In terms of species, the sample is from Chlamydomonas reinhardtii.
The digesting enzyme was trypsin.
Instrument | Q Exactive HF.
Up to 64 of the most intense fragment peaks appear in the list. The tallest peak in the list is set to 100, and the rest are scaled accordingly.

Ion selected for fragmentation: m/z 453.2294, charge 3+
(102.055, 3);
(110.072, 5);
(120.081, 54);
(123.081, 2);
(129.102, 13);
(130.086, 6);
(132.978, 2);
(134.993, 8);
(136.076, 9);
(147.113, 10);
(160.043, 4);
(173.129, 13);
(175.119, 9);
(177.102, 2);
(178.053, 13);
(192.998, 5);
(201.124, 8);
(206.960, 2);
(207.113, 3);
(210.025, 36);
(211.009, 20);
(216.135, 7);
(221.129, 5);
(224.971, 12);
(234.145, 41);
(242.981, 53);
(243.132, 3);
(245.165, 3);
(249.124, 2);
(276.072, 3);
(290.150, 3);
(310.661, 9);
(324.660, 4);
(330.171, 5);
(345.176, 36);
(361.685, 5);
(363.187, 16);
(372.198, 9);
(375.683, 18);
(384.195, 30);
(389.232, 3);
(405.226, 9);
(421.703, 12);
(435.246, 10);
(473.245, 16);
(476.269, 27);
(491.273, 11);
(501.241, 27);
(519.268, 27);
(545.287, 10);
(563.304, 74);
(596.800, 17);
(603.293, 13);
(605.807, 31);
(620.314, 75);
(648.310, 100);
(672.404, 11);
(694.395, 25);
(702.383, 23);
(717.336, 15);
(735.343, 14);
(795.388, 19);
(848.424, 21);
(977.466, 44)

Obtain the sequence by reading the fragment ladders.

From precursor m/z 453.2294 and charge 3+, the neutral mass comes to 1356.666 Da.

y ladder (C-terminus first), start = water + proton (19.018):
y1 147.113: +128.095 = K
y2 234.145: +87.032 = S
y3 363.187: +129.042 = E
y4 476.269: +113.082 = L/I
y5 563.304: +87.035 = S
Difference between MH+ and the last y ion: 794.37 = an unassigned stretch

Here is the b series, read from the N-terminus and starting from a proton (1.007):
b2 249.124: +248.117 = possibly F + T (order not shown)
b3 405.226: +156.102 = R
b4 519.268: +114.042 = N
b5 648.310: +129.042 = E

Joining the ladders at b 648.310 and y 563.304: 147.07 = F

That gives [248.117]RNEFSLESK; these steps do not settle the rest. Read L as L or I.

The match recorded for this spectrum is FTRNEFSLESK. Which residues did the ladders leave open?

248.117 = FT (calculated 248.116)
Its calculated mass is 1356.667 Da, and the precursor gives 1356.666.

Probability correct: 99%
Ion assignments: imm(E) at 102.055; imm(F) at 120.081; y1-H2O at 129.102; y1-NH3 at 130.086; y1 at 147.113; SL-CO internal at 173.129; SL internal at 201.124; y2-H2O at 216.135; a2 at 221.129; y2 at 234.145; LE internal at 243.132; b2 at 249.124; b5 2+ at 324.660; y3-H2O at 345.176; y3 at 363.187; TRN internal at 372.198; b3 at 405.226; y4 at 476.269; a4 at 491.273; TRNE internal at 501.241; b4 at 519.268; y5 at 563.304; y10-H2O 2+ at 596.800; y10 2+ at 605.807; a5 at 620.314; b5 at 648.310